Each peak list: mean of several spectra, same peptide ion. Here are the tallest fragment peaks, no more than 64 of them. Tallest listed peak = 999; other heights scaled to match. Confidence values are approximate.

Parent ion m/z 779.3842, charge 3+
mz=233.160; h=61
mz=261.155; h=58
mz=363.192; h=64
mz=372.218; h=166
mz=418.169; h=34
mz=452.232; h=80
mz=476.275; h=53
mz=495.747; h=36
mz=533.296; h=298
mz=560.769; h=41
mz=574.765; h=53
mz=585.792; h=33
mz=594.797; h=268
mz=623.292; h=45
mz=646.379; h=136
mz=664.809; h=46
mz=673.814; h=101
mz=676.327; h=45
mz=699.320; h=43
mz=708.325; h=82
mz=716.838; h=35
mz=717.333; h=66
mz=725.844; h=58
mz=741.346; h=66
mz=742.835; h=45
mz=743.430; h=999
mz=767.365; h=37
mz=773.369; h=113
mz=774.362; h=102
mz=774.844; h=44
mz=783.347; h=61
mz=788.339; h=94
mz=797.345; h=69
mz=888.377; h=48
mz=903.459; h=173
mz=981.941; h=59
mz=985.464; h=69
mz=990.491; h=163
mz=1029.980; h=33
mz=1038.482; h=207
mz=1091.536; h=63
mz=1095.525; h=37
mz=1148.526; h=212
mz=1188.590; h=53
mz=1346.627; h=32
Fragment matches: y3 363.192, y4 476.275, y5 533.296, y6 646.379, y7 743.430, y7++ 372.218, y8 903.459, y8++ 452.232, y9 990.491, y9++ 495.747, y10 1091.536, y11 1188.590, y11++ 594.797, y12++ 676.327, y17++ 981.941, y18++ 1038.482, b2 261.155, b6 741.346, b8 985.464, b9 1148.526, b9++ 574.765, b10++ 623.292, b11 1346.627, b11++ 673.814, b12++ 717.333, b13++ 797.345, y11-H2O++ 585.792, b11-H2O++ 664.809, b12-H2O++ 708.325, b13-H2O++ 788.339, a2 233.160, prec-H2O+++ 773.369
ID: FLLDDHPFYPTSC(+57.02)PLGITSR 0.99
Elemental formula: C107H158N26O31S; Matched intensity: 87%

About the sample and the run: Sample organism: Zea mays. For these spectra the fragmentation method was CID.